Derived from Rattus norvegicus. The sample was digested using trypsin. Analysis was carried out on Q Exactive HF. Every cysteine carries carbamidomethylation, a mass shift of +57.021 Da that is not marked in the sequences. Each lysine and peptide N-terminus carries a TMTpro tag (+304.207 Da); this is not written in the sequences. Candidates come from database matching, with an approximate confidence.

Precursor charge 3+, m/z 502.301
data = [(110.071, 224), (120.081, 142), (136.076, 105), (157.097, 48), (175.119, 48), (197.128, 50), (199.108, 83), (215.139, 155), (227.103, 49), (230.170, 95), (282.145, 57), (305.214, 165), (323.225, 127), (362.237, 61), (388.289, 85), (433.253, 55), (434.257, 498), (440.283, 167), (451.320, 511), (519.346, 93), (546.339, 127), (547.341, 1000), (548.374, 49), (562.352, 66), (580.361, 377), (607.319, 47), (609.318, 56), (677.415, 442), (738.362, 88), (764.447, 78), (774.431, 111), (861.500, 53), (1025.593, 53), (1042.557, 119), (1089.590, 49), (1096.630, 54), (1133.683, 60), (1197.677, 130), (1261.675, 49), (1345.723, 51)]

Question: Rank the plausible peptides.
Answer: ELPPSPEK
Conf.: high, 99%

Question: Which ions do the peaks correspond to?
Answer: 547.341 -> b2+, 451.320 -> y1+, 434.257 -> b1+, 677.415 -> y3+, 580.361 -> y2+, 305.214 -> cleaved tag, 519.346 -> a2+, 199.108 -> int PE-CO, 764.447 -> y4+, 562.352 -> y2-H2O+, 282.145 -> int PPS, 861.500 -> y5+, 227.103 -> int PE

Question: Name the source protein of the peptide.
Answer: Microtubule-associated protein 4 (Map4, Q5M7W5), residues 664 to 671.